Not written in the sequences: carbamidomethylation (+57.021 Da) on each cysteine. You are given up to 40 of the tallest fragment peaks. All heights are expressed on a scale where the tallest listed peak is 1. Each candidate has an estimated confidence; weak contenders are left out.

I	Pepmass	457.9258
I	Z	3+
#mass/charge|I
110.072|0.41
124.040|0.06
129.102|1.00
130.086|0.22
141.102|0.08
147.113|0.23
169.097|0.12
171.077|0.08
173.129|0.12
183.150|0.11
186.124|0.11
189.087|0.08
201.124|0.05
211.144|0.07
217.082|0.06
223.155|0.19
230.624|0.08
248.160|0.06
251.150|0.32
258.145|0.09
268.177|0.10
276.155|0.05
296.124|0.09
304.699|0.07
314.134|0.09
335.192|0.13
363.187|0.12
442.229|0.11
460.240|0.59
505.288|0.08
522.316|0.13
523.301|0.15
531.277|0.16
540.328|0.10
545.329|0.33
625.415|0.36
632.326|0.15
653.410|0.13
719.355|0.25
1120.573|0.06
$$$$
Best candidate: KRPASLSTAPSEK (99%)
Modifications: none
Calculated mass: 1370.7518 Da
Backbone bonds with an ion: 8 of 12
From protein: Centrosomal protein of 131 kDa (CEP131, Q9UPN4)
Position in protein: 110-122
Neutral mass: 1370.756 Da
Order not fixed by the main ion series: K1-S5
Assigned peaks:
147.113  y1+
276.155  y2+
363.187  y3+
460.240  y4+
230.624  y4++
531.277  y5+
632.326  y6+
719.355  y7+
540.328  b5+
653.410  b6+
505.288  b10++
129.102  y1-H2O+
130.086  y1-NH3+
258.145  y2-H2O+
442.229  y4-H2O+
268.177  b2-NH3+
522.316  b5-H2O+
523.301  b5-NH3+
625.415  a6+
141.102  internal-PA-CO
169.097  internal-PA
171.077  internal-ST-H2O
173.129  internal-SL-CO
189.087  internal-ST
201.124  internal-SL
217.082  internal-SE
296.124  internal-PSE-H2O
314.134  internal-PSE

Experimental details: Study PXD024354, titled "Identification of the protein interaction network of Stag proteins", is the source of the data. Sample from Homo sapiens. Sample conditions: strain: HCT116 RAD21-mAID-mClover OsTIR1; material: chromatin-bound protein immunoprecipitate. Protease used: trypsin. Spectrometer: Q Exactive. Fragment m/z values are singly charged equivalents where a charge could be assigned, and as recorded otherwise.